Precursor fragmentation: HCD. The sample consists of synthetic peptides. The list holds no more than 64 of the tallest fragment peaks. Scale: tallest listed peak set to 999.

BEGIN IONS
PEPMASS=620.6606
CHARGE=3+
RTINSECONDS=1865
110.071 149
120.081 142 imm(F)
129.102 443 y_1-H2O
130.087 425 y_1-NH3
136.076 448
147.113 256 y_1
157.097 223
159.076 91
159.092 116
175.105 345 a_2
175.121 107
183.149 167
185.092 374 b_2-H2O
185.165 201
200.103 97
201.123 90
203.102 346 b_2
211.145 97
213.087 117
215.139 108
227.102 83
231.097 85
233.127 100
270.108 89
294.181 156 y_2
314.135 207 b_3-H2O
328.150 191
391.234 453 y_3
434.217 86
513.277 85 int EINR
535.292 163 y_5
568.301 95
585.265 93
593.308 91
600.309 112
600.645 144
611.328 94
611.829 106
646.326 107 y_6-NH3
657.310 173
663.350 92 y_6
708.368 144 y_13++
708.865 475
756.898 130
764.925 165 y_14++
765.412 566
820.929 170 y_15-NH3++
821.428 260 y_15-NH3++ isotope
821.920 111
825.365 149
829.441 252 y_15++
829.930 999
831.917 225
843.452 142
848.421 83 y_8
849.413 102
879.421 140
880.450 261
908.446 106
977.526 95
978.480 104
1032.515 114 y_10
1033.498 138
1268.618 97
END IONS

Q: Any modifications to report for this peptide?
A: None to report.

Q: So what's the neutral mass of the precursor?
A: That works out to 1858.960 Da: (m/z − 1.00728) × 3.

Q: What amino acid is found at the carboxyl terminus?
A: Lysine, symbol K.

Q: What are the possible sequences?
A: TTEINRLPSANQGSPFK - 0.99

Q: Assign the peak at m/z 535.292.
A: The peak at m/z 535.292 is assigned to y_5, which represents the last 5 residues (GSPFK), charge 1+.

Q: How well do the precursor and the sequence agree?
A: The mass error is +3.4 ppm, as the calculated m/z is 620.6585.

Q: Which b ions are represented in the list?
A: b2.